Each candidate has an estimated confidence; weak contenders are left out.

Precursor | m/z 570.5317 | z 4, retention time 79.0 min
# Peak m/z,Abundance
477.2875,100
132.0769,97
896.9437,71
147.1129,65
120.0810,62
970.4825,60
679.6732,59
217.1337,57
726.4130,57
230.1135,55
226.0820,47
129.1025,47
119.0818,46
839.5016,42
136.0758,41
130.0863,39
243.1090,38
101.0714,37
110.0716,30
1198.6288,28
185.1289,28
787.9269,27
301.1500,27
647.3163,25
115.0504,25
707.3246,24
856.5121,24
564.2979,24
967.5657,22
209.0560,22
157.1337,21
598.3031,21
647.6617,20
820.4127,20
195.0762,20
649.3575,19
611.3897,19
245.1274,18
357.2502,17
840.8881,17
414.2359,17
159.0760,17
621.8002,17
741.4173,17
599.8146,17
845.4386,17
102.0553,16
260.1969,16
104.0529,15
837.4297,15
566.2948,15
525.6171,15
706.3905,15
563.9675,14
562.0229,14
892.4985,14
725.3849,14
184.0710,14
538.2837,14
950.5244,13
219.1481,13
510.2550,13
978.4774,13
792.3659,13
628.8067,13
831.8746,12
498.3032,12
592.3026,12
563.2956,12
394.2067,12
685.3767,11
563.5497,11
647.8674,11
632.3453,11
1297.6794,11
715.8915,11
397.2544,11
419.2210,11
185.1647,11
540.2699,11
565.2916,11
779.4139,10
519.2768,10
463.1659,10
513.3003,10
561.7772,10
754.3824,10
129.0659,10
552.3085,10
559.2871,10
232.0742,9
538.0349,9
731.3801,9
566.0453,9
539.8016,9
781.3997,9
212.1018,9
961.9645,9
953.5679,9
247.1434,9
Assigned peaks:
101.0714	immonium Q
110.0716	immonium H
120.0810	immonium F
129.1025	y1-H2O+
130.0863	y1-NH3+
147.1129	y1+
226.0820	b2-NH3+
243.1090	b2+
260.1969	y2+
357.2502	y3+
463.1659	internal PFCD
525.6171	y14+++
563.9675	y15+++
564.2979	y15+++ 13C
598.3031	y16+++
647.3163	y17+++
679.6732	y18+++
779.4139	y14-NH3++
787.9269	y14++
845.4386	y15++
896.9437	y16++
961.9645	y17-NH3++
970.4825	y17++
Peptide call: NQPFCDGSHFFQRTGLSPLK (90%)
PTMs: none | Formula: C102H151N29O29S | Monoisotopic mass: 2278.0953 Da | Share of listed intensity explained: 34% | Backbone bonds with an ion: 8 of 19 | Observed mass: 2278.098 Da | Order not shown by the fragments: N1-Q2, G7-S17

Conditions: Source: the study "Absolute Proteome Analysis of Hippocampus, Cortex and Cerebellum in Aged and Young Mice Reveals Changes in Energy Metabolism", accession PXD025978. In terms of species, the sample is from Mus musculus. Sample conditions: strain: C57BL/10J; extract: SDS lysate, MED FASP LysC and trypsin digest. Cleaved with trypsin. For these measurements the instrument was Q Exactive HF and fragmentation was done by HCD.